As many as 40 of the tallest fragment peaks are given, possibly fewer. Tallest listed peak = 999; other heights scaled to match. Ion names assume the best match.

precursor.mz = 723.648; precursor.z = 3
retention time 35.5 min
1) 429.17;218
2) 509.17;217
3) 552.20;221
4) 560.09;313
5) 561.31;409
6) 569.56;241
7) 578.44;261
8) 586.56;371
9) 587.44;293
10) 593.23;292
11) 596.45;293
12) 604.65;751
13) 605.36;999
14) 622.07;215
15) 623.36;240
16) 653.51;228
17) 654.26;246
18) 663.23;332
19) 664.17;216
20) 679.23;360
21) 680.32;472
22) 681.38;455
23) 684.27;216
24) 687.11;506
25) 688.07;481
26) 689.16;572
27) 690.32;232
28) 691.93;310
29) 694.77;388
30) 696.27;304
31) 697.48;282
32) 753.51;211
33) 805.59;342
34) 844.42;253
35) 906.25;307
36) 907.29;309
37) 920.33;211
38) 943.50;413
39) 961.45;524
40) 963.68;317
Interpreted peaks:
mz,ion
663.23,y6
561.31,y9++
604.65,y10++
654.26,y11++
805.59,y14++
963.68,y17++
560.09,b5
961.45,b9
920.33,b16++
552.20,y9-H2O++
429.17,b4-H2O
844.42,b8-H2O
623.36,b12-H3PO4++
Likeliest peptide: LEGM(ox)LSQSVSS(ph)QYNM(ox)AGVR
P(correct): 45%
Not ruled out: LEGM(ox)LSQSVSSQY(ph)NM(ox)AGVR [30%]; LEGM(ox)LSQSVS(ph)SQYNM(ox)AGVR [15%]
Source protein: Methylosome subunit pICln (CLNS1A, P54105)
Species: Homo sapiens
Neutral mass: 2167.922 Da

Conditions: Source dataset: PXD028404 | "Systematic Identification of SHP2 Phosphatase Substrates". In terms of species, the sample is from Homo sapiens. The sample: strain: HEK293 SHP2 knockout; material: cells; genotype: SHP2 C459S/D425A substrate-trapping mutant. Digest: trypsin. The fragmentation method was CID, and the measurements were made on LTQ Orbitrap Velos. Fragments were measured at unit resolution, so match them within 0.5 m/z.